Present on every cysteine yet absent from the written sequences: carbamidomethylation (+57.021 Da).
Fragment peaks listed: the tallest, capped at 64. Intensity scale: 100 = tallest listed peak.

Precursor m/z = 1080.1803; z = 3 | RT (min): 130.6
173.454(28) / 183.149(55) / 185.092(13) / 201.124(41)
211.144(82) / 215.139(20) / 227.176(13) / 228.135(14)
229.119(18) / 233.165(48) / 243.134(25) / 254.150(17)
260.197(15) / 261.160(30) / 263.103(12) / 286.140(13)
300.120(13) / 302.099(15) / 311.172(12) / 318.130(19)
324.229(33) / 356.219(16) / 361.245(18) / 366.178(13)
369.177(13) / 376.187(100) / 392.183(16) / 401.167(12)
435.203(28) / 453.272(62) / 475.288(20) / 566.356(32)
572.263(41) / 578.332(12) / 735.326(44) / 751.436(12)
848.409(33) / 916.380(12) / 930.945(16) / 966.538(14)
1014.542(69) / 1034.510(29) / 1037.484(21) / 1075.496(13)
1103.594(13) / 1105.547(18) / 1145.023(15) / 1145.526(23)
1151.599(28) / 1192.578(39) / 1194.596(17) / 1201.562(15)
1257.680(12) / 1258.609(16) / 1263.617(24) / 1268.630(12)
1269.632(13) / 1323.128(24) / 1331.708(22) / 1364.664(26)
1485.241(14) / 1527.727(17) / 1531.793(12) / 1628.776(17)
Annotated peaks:
ion	m/z
b3	376.187
a2	233.165
y6	735.326
y2-NH3	201.124
y5	572.263
y11	1192.578
y7	848.409
b2	261.160
y9	1034.510
y4	435.203
y13	1364.664
y12	1263.617
y10	1105.547
y14	1527.727
y15	1628.776
internal EGD	302.099
b10	1075.496
internal DIG	286.140
internal GDEV	401.167
Likeliest peptide: LFDIGEGDEVITSAYTYTASASVIYHCGAK 0.90
PTMs: only the fixed ones
Precursor mass error: +0.5 ppm
Matched intensity: 38%
Bonds covered: 14 of 29
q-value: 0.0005
Protein: DegT/DnrJ/EryC1/StrS aminotransferase family protein (HMPREF0397_1958, D5RFH3)
Location: 74-103
Species: Fusobacterium nucleatum
Measured neutral mass: 3237.519 Da
Order taken from the database: L1-F2, I4-V10, I11-Y15, S22-V23, C27-K30

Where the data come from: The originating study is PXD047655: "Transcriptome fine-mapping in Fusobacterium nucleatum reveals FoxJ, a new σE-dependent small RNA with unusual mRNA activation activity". Species: Fusobacterium nucleatum subsp. nucleatum ATCC 23726. Conditions of this sample: strain: ATCC 23726; material: cells; genome: NZ_CP028109.1. Digestion of the proteins employed trypsin. These are HCD spectra acquired on Orbitrap Fusion.